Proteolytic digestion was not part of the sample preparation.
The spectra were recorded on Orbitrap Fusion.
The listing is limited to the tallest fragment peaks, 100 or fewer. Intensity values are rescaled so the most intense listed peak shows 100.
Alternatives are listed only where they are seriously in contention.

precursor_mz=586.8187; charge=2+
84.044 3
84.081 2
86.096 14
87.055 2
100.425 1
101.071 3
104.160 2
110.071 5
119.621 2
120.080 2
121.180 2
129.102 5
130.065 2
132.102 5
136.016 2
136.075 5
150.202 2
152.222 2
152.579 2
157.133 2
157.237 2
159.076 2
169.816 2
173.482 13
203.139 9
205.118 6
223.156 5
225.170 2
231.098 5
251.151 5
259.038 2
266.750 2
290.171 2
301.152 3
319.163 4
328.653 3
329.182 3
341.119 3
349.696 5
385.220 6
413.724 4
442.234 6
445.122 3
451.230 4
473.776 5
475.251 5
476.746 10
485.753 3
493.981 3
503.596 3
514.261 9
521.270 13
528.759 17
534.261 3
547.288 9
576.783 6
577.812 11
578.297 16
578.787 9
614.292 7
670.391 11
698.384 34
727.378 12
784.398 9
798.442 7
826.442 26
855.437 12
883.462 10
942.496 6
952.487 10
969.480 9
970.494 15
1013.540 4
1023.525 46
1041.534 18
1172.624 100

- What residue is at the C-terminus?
  L/I = leucine or isoleucine.

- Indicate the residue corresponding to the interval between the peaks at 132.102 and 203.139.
  Taking the difference yields 71.037, in agreement with alanine (A), residue mass 71.037.

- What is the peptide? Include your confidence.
  RLDEALQGSAL
Certainty: 99%

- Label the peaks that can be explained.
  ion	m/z
y1	132.102
y2	203.139
y3	290.171
y5	475.251
b3	385.220
b4	514.261
b6	698.384
b6++	349.696
b7	826.442
b7++	413.724
b8	883.462
b8++	442.234
b9	970.494
b9++	485.753
b10	1041.534
b10++	521.270
y4-H2O	329.182
b9-H2O	952.487
b9-H2O++	476.746
b10-H2O	1023.525
a6	670.391
a7	798.442
a9	942.496
a10	1013.540
p-H2O++	577.812
p	1172.624
internal SA	159.076
imm E-H2O	84.044
imm L/I	86.096
imm Q	101.071
Another precursor seems to contribute: HLAEYLGANSV, charge 2, m/z 587.30; its peaks: y2 205.118, b2 251.151, y3 319.163, b4 451.230, b5 614.292, b6 727.378, b7 784.398, b8 855.437, b9 969.480